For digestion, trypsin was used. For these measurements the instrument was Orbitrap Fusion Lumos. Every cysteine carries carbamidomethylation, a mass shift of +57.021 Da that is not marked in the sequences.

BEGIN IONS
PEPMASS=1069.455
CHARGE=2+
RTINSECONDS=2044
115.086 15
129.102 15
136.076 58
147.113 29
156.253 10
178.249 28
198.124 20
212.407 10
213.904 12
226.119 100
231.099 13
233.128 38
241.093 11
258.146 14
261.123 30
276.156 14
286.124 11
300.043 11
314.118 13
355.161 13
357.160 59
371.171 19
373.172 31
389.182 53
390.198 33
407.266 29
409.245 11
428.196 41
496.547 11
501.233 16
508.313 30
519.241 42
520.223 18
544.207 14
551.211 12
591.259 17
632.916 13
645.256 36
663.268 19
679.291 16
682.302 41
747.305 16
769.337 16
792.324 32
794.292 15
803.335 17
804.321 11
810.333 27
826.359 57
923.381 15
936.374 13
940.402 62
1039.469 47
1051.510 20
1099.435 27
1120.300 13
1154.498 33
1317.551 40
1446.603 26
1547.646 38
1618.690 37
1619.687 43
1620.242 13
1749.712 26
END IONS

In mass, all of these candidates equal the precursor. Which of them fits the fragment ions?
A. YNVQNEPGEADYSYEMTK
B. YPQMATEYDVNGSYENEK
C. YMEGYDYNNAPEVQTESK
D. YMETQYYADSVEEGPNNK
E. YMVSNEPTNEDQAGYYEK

YPQMATEYDVNGSYENEK, choice B.

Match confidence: firm, 99%
Fragment assignments: 129.102 [y1-H2O], 136.076 [immonium Y], 147.113 [y1], 198.124 [int. PQ-CO], 226.119 [int. PQ], 231.099 [int. TE], 233.128 [a2], 258.146 [y2-H2O], 261.123 [b2], 276.156 [y2], 357.160 [int. PQM], 371.171 [b3-H2O], 373.172 [y3-NH3], 389.182 [b3], 390.198 [y3], 428.196 [int. PQMA], 501.233 [y4-H2O], 519.241 [y4], 520.223 [b4], 591.259 [b5], 682.302 [y5], 769.337 [y6], 803.335 [b7-H2O], 804.321 [b7-NH3], 826.359 [y7], 923.381 [y8-NH3], 940.402 [y8], 1039.469 [y9], 1099.435 [b9], 1154.498 [y10], 1317.551 [y11], 1446.603 [y12], 1547.646 [y13], 1618.690 [y14], 1619.687 [y14 M+1]